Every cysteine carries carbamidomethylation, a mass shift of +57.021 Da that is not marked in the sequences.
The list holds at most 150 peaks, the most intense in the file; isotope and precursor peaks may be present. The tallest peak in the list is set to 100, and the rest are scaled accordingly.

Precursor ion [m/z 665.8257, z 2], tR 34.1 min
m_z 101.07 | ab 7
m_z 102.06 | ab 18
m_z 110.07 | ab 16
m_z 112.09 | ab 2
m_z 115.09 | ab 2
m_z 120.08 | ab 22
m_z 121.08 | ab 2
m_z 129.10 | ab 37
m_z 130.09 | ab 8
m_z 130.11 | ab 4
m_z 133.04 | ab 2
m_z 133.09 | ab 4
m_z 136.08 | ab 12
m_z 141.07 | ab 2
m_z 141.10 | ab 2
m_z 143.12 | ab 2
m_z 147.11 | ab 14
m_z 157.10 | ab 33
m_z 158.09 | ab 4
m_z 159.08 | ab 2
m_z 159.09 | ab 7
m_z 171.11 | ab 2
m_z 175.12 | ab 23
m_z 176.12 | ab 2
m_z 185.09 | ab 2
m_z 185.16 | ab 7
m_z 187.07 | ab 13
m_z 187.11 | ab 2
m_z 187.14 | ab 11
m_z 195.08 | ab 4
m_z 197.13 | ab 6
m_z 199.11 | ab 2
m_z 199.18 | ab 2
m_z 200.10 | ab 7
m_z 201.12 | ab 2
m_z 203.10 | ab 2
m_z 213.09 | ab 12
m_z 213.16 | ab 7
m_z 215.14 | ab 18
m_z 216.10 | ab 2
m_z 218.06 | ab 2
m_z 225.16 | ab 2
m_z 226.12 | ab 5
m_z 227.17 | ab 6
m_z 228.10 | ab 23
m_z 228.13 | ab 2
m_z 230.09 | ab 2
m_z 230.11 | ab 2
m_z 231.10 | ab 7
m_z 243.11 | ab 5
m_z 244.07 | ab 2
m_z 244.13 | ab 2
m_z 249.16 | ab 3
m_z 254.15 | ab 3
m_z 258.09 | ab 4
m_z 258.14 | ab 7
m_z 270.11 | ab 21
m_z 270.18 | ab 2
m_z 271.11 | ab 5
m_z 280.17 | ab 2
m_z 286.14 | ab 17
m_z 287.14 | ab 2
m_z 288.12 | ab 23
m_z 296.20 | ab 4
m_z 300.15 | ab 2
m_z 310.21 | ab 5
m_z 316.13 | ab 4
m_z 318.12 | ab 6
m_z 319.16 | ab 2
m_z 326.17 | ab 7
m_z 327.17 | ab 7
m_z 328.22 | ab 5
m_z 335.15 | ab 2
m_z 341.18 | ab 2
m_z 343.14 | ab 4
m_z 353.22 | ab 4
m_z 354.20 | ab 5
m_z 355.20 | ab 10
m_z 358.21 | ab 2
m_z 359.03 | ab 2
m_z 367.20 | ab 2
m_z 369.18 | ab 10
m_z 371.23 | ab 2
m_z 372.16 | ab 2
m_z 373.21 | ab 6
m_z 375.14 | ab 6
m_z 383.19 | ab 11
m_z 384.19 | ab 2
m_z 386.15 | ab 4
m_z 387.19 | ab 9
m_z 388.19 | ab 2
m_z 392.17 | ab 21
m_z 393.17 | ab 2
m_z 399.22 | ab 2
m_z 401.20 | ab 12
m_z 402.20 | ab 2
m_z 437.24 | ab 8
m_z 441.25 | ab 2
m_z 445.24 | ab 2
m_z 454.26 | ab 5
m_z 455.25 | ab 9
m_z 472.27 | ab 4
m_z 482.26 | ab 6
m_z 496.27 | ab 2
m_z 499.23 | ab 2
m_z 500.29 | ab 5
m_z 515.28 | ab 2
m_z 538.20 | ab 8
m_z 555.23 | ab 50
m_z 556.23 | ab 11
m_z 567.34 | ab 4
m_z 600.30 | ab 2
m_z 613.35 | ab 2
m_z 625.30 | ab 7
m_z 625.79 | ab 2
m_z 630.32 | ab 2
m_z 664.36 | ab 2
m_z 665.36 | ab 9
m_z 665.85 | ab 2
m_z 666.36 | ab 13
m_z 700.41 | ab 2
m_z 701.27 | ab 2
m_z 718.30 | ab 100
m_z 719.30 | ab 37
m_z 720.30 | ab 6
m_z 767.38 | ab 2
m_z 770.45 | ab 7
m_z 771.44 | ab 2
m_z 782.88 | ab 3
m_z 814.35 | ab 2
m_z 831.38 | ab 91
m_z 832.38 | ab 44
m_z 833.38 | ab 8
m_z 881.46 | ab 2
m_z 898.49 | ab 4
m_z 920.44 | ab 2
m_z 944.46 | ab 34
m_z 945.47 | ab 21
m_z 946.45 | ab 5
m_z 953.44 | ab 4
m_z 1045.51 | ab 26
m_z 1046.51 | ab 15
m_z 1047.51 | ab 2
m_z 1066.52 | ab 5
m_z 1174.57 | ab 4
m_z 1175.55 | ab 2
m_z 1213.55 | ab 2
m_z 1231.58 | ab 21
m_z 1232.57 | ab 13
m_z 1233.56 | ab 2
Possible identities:
- VGETLLYYGCR - 0.99
Elemental formula: C59H91N15O18S | Cleavages seen: 10 of 10
Assignments: 102.06: Imm-E, 112.09: Imm-R-NH3, 129.10: a2, 130.11: a2 isotope, 133.04: Imm-C(cam), 136.08: Imm-Y, 157.10: b2, 158.09: y1-NH3, 159.08: int GE-CO, 175.12: y1, 176.12: y1 isotope, 187.07: int GE, 187.14: int TL-CO, 197.13: int TL-H2O, 199.18: int LL-CO, 203.10: int ET-CO, 213.09: int ET-H2O, 215.14: int TL, 218.06: int GC, 227.17: int LL, 231.10: int ET, 258.14: a3, 270.11: int GET-H2O, 286.14: b3, 287.14: b3 isotope, 288.12: int GET, 310.21: int TLL-H2O, 318.12: y2-NH3, 328.22: int TLL, 335.15: y2, 369.18: b4-H2O, 375.14: y3-NH3, 387.19: b4, 388.19: b4 isotope, 392.17: y3, 393.17: y3 isotope, 401.20: int GETL, 482.26: b5-H2O, 538.20: y4-NH3, 555.23: y4, 556.23: y4 isotope, 613.35: b6, 701.27: y5-NH3, 718.30: y5, 719.30: y5 isotope, 720.30: y5 2nd isotope, 814.35: y6-NH3, 831.38: y6, 832.38: y6 isotope, 833.38: y6 2nd isotope, 944.46: y7, 945.47: y7 isotope, 1045.51: y8, 1046.51: y8 isotope, 1047.51: y8 2nd isotope, 1231.58: y10, 1232.57: y10 isotope

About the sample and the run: The sample was sourced from Homo sapiens. Experimental condition: run type: fraction series; strain: HCCLM3; material: cells; health: hepatocellular carcinoma; method: Q Exactive, data-dependent LC-MS/MS. Fragmentation used: HCD.